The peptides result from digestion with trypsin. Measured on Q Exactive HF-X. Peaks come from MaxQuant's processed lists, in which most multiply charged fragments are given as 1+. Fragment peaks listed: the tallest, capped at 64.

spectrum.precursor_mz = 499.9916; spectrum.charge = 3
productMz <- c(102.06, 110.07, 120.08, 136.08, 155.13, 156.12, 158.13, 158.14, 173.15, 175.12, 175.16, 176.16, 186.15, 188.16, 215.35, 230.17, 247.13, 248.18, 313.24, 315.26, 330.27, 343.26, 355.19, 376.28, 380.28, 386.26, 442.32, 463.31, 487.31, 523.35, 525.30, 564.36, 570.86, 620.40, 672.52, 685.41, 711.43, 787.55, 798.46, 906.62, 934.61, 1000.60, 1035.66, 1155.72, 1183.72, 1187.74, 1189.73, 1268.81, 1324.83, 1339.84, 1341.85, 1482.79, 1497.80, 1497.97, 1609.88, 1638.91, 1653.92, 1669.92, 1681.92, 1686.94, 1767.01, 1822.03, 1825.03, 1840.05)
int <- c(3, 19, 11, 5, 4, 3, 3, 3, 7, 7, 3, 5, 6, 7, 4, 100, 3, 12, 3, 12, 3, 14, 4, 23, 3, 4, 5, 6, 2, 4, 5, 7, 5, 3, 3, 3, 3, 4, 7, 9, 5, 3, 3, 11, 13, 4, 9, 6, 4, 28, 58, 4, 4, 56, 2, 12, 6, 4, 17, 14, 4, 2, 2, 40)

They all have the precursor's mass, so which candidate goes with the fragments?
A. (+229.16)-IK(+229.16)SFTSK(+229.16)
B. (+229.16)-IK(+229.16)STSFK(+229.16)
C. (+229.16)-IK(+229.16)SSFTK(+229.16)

(+229.16)-IK(+229.16)SFTSK(+229.16), choice A.

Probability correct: 99%
Peak annotations: Imm-F 120.08; tag ion 230.17; a1 315.26; b1 343.26; y1 376.28; y2 463.31; y3 564.36; a2 672.52; y4 711.43; b3 787.55; y5 798.46; a4 906.62; b4 934.61; b5 1035.66; y6 1155.72; p 1497.97